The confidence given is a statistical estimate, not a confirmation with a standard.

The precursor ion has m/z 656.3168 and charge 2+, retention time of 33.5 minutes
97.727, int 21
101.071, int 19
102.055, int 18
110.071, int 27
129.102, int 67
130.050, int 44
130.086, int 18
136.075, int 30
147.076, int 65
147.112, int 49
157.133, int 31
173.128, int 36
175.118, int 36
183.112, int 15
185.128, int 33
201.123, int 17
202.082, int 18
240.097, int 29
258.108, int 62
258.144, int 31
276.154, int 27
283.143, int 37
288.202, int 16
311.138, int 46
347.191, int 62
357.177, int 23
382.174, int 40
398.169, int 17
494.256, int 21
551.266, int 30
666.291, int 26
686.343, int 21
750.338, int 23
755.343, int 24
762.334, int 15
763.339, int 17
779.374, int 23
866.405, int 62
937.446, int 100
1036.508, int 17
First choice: SSTVASLDTDSTK (0.99)
Mods: none | Molecular formula: C52H90N14O25 | Monoisotopic mass: 1310.6202 Da | Error: -0.8 ppm | Bond coverage: 7 of 12 | Observed mass: 1310.619 Da | Order not shown by the fragments: S1-T3, T9-T12
Ion assignments: 937.446 y9, 129.102 y1-H2O, 147.076 a2, 258.108 b3-H2O, 866.405 y8, 147.112 y1, 258.144 internal VAS, 551.266 y5, 666.291 y6, 357.177 b4-H2O, 779.374 y7, 130.086 y1-NH3, 1036.508 y10

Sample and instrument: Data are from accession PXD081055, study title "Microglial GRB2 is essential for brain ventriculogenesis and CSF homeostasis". This one is from Mus musculus. The sample: material: whole brain; genotype: wild type (Grb2 fl/fl control). The proteins underwent trypsin digestion. Note that the data were acquired on Q Exactive Plus with HCD fragmentation.